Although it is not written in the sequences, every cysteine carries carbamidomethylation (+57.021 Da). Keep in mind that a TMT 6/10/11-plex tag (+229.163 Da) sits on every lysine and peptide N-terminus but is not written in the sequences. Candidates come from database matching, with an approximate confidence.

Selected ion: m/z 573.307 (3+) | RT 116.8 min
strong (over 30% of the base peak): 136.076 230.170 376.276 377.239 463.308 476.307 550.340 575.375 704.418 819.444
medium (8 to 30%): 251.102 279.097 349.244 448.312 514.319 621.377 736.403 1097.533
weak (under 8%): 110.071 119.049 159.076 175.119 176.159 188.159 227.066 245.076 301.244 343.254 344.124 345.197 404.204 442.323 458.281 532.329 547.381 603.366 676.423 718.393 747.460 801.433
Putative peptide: FVVEDYDASSK
Confidence: confident
Precursor neutral mass: 1716.899 Da
Fragment assignments: 136.08 imm Y | 159.08 int(AS) | 227.07 int(ED-H2O) | 230.17 whole tag | 245.08 int(ED) | 251.10 int(DY-CO) | 279.10 int(DY) | 349.24 a1 | 376.28 y1 | 377.24 b1 | 448.31 a2 | 463.31 y2 | 476.31 b2 | 532.33 y3-H2O | 547.38 a3 | 550.34 y3 | 575.38 b3 | 603.37 y4-H2O | 621.38 y4 | 676.42 a4 | 704.42 b4 | 718.39 y5-H2O | 736.40 y5 | 801.43 b5-H2O | 819.44 b5 | 1097.53 b7

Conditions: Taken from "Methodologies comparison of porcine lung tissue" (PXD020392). This one is from Sus scrofa domesticus. Sample details: material: lung tissue; tmt mix: control and hydrogen sulfide inhalation lung samples; fraction: fraction 4. Digested with trypsin. Fragmentation by HCD; spectra measured on Orbitrap Fusion Lumos.